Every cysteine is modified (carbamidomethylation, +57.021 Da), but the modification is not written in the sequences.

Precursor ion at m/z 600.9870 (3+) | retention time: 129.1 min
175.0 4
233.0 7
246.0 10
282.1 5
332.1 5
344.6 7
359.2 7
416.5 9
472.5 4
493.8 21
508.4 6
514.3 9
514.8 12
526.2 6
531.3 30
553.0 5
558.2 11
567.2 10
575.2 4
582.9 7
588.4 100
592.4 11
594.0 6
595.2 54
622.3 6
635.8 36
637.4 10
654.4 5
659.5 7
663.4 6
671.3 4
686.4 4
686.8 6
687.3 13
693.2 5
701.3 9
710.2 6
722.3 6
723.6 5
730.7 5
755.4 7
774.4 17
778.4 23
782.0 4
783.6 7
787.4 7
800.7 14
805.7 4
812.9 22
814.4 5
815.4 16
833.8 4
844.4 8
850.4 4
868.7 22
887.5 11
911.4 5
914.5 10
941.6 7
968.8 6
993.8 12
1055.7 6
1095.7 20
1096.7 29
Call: VELSETGVVLSVGDGIAR [near certain, 99%]
Modified residues: none | Theoretical neutral mass: 1799.9629 Da | Precursor error: -13.2 ppm | Matched intensity: 48% | Bonds covered: 11 of 17 | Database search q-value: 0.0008 | Protein's organism: Desulfonema magnum | Residues whose order the peaks leave open: V1-S4, T6-V8, D14-G15
Matched peaks:
| m/z | ion |
|---|---|
| 175.0 | y1+ |
| 246.0 | y2+ |
| 359.2 | y3+ |
| 531.3 | y5+ |
| 588.4 | y6+ |
| 687.3 | y7+ |
| 774.4 | y8+ |
| 887.5 | y9+ |
| 493.8 | y10++ |
| 622.3 | y13++ |
| 686.8 | y14++ |
| 558.2 | b5+ |
| 815.4 | b8+ |
| 914.5 | b9+ |
| 514.8 | b10++ |
| 635.8 | b13++ |
| 595.2 | precursor-H2O+++ |

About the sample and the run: The sample originates from Desulfonema magnum str. Montpellier. The study asks how the sulfate-reducing Desulfobacteraceae family achieves its broad substrate range, using proteogenomics of six representative species grown on many substrates. This dataset holds shotgun proteomes of Desulfonema magnum cells grown with different single organic substrates (aliphatic acids and aromatic compounds), one run per substrate here. The sample: material: cells; medium: butyrate; extract: whole-cell lysate, in-solution tryptic digest (shotgun). Digestion: trypsin. Data acquired on Bruker Daltonics amaZon series. Fragment m/z values are accurate only to about 0.5.